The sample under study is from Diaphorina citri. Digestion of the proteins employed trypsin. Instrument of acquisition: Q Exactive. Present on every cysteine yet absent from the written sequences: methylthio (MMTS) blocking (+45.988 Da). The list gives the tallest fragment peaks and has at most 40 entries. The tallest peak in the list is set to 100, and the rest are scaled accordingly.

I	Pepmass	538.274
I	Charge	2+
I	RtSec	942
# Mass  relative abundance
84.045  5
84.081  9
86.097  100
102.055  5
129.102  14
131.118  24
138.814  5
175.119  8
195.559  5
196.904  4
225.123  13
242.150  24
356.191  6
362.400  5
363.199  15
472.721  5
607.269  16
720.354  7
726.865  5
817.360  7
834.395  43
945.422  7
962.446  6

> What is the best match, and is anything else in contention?
IQNLEDTSR - 99%

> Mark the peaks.
84.045 -> imm. E-H2O, 86.097 -> imm. L/I, 102.055 -> imm. E, 175.119 -> y1, 225.123 -> b2-NH3, 242.150 -> b2, 356.191 -> b3, 363.199 -> y3, 472.721 -> y8-H2O++, 607.269 -> y5, 720.354 -> y6, 834.395 -> y7, 945.422 -> y8-NH3, 962.446 -> y8